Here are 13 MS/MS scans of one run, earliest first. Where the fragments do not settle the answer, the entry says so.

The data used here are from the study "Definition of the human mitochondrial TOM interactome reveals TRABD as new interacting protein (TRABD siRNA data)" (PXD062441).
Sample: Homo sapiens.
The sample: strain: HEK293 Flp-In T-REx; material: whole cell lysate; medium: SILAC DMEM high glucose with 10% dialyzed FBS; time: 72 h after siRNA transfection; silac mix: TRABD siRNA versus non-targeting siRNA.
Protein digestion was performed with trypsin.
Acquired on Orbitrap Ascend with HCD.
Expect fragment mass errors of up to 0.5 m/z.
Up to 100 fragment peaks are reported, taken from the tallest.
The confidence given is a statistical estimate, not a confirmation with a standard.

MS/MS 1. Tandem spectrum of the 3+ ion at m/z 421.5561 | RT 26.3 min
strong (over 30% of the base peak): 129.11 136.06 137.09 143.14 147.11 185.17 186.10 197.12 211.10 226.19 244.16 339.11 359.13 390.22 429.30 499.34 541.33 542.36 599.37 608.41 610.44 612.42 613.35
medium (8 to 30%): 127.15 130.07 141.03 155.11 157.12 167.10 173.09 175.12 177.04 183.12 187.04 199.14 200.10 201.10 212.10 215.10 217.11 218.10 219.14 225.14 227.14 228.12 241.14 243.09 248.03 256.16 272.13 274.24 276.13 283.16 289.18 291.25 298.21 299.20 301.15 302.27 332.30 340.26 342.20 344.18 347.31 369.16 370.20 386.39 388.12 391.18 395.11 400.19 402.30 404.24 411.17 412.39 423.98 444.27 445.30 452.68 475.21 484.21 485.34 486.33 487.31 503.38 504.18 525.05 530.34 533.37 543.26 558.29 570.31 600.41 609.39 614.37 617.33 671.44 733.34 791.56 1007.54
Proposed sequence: (+57.02)-IMGPNYTPGKK (fair, 70%)
Ions assigned: {"147.11": "y1+", "332.30": "y3+", "429.30": "y4+", "530.34": "y5+", "347.31": "y6++", "404.24": "y7++", "452.68": "y8++", "359.13": "b3+", "570.31": "b5+", "733.34": "b6+", "129.11": "y1-H2O+", "143.14": "a1+", "274.24": "a2+", "302.27": "b2+ or y8+++", "136.06": "imm(Y)"}

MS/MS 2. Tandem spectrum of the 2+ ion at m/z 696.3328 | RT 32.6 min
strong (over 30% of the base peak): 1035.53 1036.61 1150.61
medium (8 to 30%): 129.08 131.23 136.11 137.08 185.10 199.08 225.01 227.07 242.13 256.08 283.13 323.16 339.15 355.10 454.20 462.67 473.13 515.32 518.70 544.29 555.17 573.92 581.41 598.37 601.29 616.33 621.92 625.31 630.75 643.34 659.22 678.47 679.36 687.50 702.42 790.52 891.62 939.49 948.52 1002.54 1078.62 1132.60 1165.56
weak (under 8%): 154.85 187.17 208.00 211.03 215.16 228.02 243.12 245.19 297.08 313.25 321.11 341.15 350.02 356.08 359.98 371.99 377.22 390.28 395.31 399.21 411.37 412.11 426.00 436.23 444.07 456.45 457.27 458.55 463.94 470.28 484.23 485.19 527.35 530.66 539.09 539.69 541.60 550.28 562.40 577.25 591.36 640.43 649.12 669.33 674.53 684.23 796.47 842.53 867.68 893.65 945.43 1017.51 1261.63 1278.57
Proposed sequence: LQDSGTFQC(+57.02)VAR(+10.01) (firm, 99%)
Modified residues: carbamidomethylation on C9 and a heavy SILAC label on R12 | Error: -2.0 ppm | Explained intensity: 33%
Ions assigned: {"185.10": "y1+", "256.08": "y2+", "355.10": "y3+", "515.32": "y4+", "643.34": "y5+", "790.52": "y6+", "891.62": "y7+", "948.52": "y8+", "1035.53": "y9+", "1150.61": "y10+", "1278.57": "y11+", "242.13": "b2+", "625.31": "y5-H2O+", "1017.51": "y9-H2O+", "1132.60": "y10-H2O+", "1261.63": "y11-NH3+", "225.01": "b2-NH3+", "339.15": "b3-H2O+", "484.23": "b5-NH3+", "687.50": "precursor-H2O++"}

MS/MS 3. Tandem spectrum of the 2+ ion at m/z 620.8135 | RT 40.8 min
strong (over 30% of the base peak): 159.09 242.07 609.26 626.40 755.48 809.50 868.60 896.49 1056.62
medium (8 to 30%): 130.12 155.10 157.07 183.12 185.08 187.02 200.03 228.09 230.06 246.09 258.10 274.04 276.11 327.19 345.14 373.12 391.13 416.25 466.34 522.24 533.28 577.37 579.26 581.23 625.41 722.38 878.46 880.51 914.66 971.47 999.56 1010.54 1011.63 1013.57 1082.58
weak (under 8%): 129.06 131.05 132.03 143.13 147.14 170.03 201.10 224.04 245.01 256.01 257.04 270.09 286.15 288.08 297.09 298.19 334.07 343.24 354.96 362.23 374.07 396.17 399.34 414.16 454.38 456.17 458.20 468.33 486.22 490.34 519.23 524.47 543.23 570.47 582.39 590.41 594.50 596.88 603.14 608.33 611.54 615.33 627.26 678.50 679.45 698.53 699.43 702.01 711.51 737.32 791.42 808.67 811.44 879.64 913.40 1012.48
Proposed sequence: SPGMLEPLGSSR(+10.01) (firm, 99%)
Modified residues: a heavy SILAC label on R12 | Error: -2.6 ppm | Explained intensity: 28%
Ions assigned: {"416.25": "y4+", "626.40": "y6+", "755.48": "y7+", "868.60": "y8+", "999.56": "y9+", "1056.62": "y10+", "577.37": "y11++", "242.07": "b3+", "373.12": "b4+", "486.22": "b5+", "615.33": "b6+", "399.34": "y4-NH3+", "608.33": "y6-H2O+", "468.33": "b5-H2O+", "157.07": "a2+", "345.14": "a4+", "185.08": "b2+ or y1+", "627.26": "y6+ isotope"}

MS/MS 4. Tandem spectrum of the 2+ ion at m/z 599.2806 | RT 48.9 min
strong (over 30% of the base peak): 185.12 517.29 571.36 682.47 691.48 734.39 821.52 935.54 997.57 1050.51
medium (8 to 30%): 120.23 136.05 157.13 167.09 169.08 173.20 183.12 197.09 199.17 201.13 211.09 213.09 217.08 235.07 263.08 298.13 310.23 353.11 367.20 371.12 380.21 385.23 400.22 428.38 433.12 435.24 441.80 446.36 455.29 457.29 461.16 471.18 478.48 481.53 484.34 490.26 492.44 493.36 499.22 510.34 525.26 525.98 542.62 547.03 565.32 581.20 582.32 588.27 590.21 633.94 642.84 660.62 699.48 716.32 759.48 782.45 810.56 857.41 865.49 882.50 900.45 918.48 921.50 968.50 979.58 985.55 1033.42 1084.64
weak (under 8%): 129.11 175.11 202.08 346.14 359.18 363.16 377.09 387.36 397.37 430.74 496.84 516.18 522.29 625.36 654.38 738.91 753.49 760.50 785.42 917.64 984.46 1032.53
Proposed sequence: FDNSYSLWR(+10.01) (firm, 99%)
Modified residues: a heavy SILAC label on R9 | Error: -2.0 ppm | Explained intensity: 37%
Ions assigned: {"185.12": "y1+", "371.12": "y2+", "484.34": "y3+", "571.36": "y4+", "734.39": "y5+", "821.52": "y6+", "935.54": "y7+", "1050.51": "y8+", "525.98": "y8++", "263.08": "b2+", "377.09": "b3+", "167.09": "y1-H2O+", "918.48": "y7-NH3+", "1032.53": "y8-H2O+", "359.18": "b3-H2O+", "235.07": "a2+", "590.21": "precursor-H2O++", "136.05": "imm(Y)"}

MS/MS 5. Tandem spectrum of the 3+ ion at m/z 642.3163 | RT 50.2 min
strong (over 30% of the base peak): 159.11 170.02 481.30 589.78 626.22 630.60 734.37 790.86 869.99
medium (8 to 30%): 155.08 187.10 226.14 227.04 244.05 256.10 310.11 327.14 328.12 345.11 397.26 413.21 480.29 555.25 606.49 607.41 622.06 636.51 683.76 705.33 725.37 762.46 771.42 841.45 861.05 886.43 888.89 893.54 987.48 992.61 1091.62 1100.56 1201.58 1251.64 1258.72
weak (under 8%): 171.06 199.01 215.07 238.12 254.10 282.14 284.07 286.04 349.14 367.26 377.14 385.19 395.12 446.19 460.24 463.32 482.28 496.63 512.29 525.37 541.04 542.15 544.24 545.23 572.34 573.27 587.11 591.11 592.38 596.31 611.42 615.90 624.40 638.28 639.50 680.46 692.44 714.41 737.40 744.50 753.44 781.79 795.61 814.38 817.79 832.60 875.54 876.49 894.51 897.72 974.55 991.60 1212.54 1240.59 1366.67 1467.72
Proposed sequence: WGTLTDC(+57.02)VVMR(+10.01)DPQTK(+8.01) (firm, 99%)
Modified residues: carbamidomethylation on C7, a heavy SILAC label on R11 and a heavy SILAC label on K16 | Error: -1.6 ppm | Explained intensity: 53%
Ions assigned: {"155.08": "y1+", "256.10": "y2+", "481.30": "y4+", "596.31": "y5+", "762.46": "y6+", "893.54": "y7+", "992.61": "y8+", "1091.62": "y9+", "1251.64": "y10+", "626.22": "y10++", "1366.67": "y11+", "683.76": "y11++", "1467.72": "y12+", "734.37": "y12++", "790.86": "y13++", "841.45": "y14++", "869.99": "y15++", "244.05": "b2+", "345.11": "b3+", "771.42": "b13++", "238.12": "y2-H2O+", "367.26": "y3-NH3+", "463.32": "y4-H2O+", "744.50": "y6-H2O+", "725.37": "y12-H2O++", "861.05": "y15-H2O++", "226.14": "b2-H2O+", "327.14": "b3-H2O+", "636.51": "precursor-H2O+++", "159.11": "imm(W)", "482.28": "y4+ isotope", "894.51": "y7+ isotope"}

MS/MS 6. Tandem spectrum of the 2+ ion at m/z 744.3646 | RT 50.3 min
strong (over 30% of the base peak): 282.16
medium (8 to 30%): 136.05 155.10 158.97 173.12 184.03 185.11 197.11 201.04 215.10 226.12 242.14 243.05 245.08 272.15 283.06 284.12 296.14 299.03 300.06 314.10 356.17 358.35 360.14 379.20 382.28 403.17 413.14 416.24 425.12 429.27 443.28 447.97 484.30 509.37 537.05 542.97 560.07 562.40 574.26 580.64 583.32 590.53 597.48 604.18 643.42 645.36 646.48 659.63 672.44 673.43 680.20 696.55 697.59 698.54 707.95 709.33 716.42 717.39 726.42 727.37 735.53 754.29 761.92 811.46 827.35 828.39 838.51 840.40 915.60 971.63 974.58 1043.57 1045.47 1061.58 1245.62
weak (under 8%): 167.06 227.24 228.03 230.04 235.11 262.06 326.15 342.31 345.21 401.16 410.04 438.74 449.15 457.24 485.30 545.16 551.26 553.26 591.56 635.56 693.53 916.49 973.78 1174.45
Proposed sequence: EIAEAYDVLSDPR(+10.01) (firm, 99%)
Modified residues: a heavy SILAC label on R13 | Error: -2.2 ppm | Explained intensity: 32%
Ions assigned: {"185.11": "y1+", "282.16": "y2+", "484.30": "y4+", "597.48": "y5+", "696.55": "y6+", "811.46": "y7+", "974.58": "y8+", "1045.47": "y9+", "1174.45": "y10+", "1245.62": "y11+", "243.05": "b2+", "314.10": "b3+", "443.28": "b4+", "167.06": "y1-H2O+", "379.20": "y3-H2O+", "296.14": "b3-H2O+", "425.12": "b4-H2O+", "215.10": "a2+", "735.53": "precursor-H2O++", "136.05": "imm(Y)", "697.59": "y6+ isotope"}

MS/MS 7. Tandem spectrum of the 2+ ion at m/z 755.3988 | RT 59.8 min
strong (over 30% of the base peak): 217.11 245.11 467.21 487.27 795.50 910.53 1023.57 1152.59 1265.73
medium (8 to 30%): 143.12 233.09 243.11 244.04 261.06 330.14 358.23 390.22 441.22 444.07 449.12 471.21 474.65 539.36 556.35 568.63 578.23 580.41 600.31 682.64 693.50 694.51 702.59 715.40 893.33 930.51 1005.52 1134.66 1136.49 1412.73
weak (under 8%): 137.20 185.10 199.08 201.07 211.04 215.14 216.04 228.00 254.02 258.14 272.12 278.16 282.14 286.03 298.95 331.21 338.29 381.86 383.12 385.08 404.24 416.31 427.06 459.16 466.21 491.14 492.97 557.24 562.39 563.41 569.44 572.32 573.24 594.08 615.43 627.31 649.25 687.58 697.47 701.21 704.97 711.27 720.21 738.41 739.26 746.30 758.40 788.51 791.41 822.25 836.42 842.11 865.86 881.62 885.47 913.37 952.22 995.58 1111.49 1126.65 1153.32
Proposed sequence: PFLELDTNLPANR(+10.01) (firm, 99%)
Modified residues: a heavy SILAC label on R13 | Error: -2.1 ppm | Explained intensity: 62%
Ions assigned: {"185.10": "y1+", "467.21": "y4+", "580.41": "y5+", "694.51": "y6+", "795.50": "y7+", "910.53": "y8+", "1023.57": "y9+", "1152.59": "y10+", "1265.73": "y11+", "1412.73": "y12+", "245.11": "b2+", "358.23": "b3+", "487.27": "b4+", "600.31": "b5+", "715.40": "b6+", "930.51": "b8+", "282.14": "y2-NH3+", "562.39": "y5-H2O+", "1005.52": "y9-H2O+", "1134.66": "y10-H2O+", "697.47": "b6-H2O+", "913.37": "b8-NH3+", "217.11": "a2+", "330.14": "a3+", "572.32": "a5+"}

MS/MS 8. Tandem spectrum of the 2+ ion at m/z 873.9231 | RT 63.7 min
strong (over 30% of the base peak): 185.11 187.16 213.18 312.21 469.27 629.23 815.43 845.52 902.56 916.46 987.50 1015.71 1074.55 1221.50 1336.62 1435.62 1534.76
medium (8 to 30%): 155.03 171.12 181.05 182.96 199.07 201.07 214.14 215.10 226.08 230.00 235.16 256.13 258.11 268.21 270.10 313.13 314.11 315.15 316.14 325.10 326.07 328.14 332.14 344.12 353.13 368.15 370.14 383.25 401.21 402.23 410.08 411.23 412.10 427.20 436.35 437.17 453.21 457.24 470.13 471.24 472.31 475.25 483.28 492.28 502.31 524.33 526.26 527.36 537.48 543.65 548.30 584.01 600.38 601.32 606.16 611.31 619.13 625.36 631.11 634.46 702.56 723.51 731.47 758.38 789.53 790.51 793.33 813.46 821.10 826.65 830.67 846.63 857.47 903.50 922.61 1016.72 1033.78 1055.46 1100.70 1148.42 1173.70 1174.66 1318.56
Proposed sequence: LVVVDFSATWC(+57.02)GPC(+57.02)K(+8.01) (firm, 99%)
Modified residues: carbamidomethylation on C11, carbamidomethylation on C14 and a heavy SILAC label on K15 | Error: -2.5 ppm | Explained intensity: 43%
Ions assigned: {"155.03": "y1+", "412.10": "y3+", "469.27": "y4+", "629.23": "y5+", "815.43": "y6+", "916.46": "y7+", "987.50": "y8+", "1074.55": "y9+", "1221.50": "y10+", "1336.62": "y11+", "1435.62": "y12+", "1534.76": "y13+", "213.18": "b2+", "312.21": "b3+", "526.26": "b5+", "813.46": "b8-H2O+", "185.11": "a2+", "383.25": "a4+", "611.31": "y5-H2O+ or y10++", "470.13": "y4+ isotope"}

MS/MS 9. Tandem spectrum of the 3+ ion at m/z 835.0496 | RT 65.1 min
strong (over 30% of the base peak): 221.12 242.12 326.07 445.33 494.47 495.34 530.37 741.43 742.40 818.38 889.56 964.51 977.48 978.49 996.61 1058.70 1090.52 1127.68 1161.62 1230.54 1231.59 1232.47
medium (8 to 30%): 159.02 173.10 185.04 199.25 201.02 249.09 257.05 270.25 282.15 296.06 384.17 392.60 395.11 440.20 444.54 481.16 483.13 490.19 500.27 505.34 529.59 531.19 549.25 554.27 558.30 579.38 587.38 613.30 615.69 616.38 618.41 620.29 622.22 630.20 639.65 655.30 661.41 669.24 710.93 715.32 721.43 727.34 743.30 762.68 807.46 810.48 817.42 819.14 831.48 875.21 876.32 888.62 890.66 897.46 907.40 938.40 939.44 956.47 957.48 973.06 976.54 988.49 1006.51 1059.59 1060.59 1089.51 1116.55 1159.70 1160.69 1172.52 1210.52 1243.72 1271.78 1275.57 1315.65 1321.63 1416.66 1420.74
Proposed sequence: (+57.02)-LVTSPC(+57.02)C(+57.02)IVTSTYGWTANMER (fair, 65%)
Ions assigned: {"549.25": "y4+", "620.29": "y5+", "721.43": "y6+", "907.40": "y7+", "964.51": "y8+", "1127.68": "y9+", "1315.65": "y11+", "1416.66": "y12+", "270.25": "b2+", "715.32": "b6+", "988.49": "b8+", "1275.57": "b11+", "242.12": "a2+", "159.02": "imm(W)"}

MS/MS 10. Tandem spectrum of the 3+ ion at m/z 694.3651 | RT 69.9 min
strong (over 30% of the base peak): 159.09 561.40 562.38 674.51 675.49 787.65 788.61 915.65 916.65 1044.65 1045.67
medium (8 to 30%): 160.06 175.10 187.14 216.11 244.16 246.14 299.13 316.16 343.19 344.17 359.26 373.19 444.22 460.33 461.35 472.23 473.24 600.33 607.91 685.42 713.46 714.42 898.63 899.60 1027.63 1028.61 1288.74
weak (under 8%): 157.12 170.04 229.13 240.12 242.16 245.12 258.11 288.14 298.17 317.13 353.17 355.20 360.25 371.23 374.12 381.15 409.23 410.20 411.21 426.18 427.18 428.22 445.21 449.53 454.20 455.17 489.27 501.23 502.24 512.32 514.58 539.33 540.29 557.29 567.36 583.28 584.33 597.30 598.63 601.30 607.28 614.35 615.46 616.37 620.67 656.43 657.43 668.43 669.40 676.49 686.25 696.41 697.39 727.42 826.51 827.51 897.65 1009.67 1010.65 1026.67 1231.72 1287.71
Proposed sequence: KITEVNGLSLESTTM(+15.99)GSAVK (firm, 99%)
Modified residues: oxidation on M15 | Error: +0.6 ppm | Explained intensity: 17%
Ions assigned: {"246.14": "y2+", "159.09": "y3++", "242.16": "b2+", "343.19": "b3+", "472.23": "b4+", "685.42": "b6+", "229.13": "y2-NH3+", "299.13": "y3-H2O+", "561.40": "y11-H2O++", "454.20": "b4-H2O+", "444.22": "y5-NH3+ or a4+"}

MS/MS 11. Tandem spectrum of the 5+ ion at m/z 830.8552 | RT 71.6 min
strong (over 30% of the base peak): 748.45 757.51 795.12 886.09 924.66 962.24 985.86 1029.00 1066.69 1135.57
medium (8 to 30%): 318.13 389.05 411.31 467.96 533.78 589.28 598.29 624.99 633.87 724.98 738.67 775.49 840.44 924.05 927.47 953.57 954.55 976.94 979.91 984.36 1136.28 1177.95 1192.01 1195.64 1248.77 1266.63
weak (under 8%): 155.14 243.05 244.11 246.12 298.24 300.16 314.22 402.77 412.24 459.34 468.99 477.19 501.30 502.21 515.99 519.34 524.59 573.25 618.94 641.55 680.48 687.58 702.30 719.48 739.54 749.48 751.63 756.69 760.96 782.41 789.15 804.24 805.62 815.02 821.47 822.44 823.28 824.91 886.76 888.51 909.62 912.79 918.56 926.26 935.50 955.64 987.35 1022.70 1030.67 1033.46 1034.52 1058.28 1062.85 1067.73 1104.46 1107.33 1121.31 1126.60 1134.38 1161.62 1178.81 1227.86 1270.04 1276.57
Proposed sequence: K(+8.01)DGNASGTTLLEALDC(+57.02)ILPPTR(+10.01)PTDK(+8.01)PLR(+10.01)LPLQDVYK(+8.01) (good, 90%)
Modified residues: a heavy SILAC label on K1, carbamidomethylation on C16, a heavy SILAC label on R22, a heavy SILAC label on K26, a heavy SILAC label on R29 and a heavy SILAC label on K37 | Error: -1.8 ppm | Explained intensity: 55%
Ions assigned: {"318.13": "y2+", "1135.57": "y19++", "757.51": "y19+++", "1192.01": "y20++", "795.12": "y20+++", "924.66": "y23+++", "962.24": "y24+++", "985.86": "y25+++", "840.44": "b9+", "953.57": "b10+", "1066.69": "b11+", "533.78": "b11++", "1195.64": "b12+", "598.29": "b12++", "1266.63": "b13+", "633.87": "b13++", "886.09": "b25+++", "822.44": "b9-H2O+", "935.50": "b10-H2O+", "1029.00": "y26+++ or b20-H2O++", "1248.77": "y21++ or b13-H2O+", "823.28": "b9-H2O+ isotope", "954.55": "b10+ isotope", "1067.73": "b11+ isotope"}

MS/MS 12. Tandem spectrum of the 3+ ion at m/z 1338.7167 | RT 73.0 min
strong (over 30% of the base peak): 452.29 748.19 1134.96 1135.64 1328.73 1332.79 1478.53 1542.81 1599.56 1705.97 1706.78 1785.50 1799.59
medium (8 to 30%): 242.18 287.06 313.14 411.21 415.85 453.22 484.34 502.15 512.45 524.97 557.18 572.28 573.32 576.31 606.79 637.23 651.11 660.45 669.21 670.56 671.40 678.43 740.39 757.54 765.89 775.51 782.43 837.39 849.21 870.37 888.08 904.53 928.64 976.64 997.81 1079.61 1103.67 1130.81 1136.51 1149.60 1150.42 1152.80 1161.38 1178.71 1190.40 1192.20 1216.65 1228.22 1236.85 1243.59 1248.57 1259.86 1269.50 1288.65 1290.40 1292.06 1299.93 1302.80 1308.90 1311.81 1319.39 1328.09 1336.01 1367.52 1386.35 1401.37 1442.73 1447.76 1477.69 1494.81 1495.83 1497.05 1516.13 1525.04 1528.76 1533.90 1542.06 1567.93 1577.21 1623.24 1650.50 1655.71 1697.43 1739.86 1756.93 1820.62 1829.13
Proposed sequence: DGNASGTTLLEALDC(+57.02)ILPPTR(+10.01)PTDK(+8.01)PLR(+10.01)LPLQDVYK(+8.01) (firm, 99%)
Modified residues: carbamidomethylation on C15, a heavy SILAC label on R21, a heavy SILAC label on K25, a heavy SILAC label on R28 and a heavy SILAC label on K36 | Error: -2.5 ppm | Explained intensity: 31%
Ions assigned: {"660.45": "y5+", "870.37": "y7+", "1149.60": "y9+", "1495.83": "y12+", "1135.64": "y19++", "1192.20": "y20++", "1386.35": "y23++", "1442.73": "y24++", "1478.53": "y25++", "1542.81": "y26++", "1599.56": "y27++", "1756.93": "y30++", "1785.50": "y31++", "1829.13": "y32++", "287.06": "b3+", "502.15": "b6+", "1243.59": "b13+", "1103.67": "b21++", "1328.09": "b25++", "1799.59": "b33++", "1332.79": "precursor-H2O+++", "1150.42": "y9+ isotope"}

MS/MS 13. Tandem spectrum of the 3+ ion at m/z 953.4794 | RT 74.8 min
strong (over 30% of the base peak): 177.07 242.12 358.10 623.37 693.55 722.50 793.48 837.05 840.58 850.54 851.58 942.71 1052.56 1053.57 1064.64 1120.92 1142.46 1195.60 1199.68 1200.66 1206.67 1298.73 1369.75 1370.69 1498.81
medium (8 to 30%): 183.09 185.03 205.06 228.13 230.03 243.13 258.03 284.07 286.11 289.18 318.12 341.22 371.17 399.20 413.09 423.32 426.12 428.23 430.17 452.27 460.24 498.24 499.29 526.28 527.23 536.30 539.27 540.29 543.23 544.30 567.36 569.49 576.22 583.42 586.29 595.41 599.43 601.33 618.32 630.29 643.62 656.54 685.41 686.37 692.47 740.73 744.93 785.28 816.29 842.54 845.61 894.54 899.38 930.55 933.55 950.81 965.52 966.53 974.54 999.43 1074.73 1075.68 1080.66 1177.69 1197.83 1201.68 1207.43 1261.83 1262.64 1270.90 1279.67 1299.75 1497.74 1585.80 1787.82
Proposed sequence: (+57.02)-DGAGFLINLIDSPGHVDFSSEVTAALR (tentative, 60%); D(+57.02)GAGFLINLIDSPGHVDFSSEVTAALR (speculative, 5%)
Same sequence; the site is what is uncertain.
Ions assigned (first sequence): {"430.17": "y4+", "630.29": "y6+", "933.55": "y9+", "1080.66": "y10+", "1195.60": "y11+", "744.93": "y14++", "1585.80": "y15+", "793.48": "y15++", "837.05": "y16++", "1787.82": "y17+", "894.54": "y17++", "1064.64": "y20++", "1120.92": "y21++", "1279.67": "y24++", "230.03": "b2+", "358.10": "b4+", "618.32": "b6+", "1370.69": "b13+", "341.22": "y3-H2O+", "930.55": "a9+"}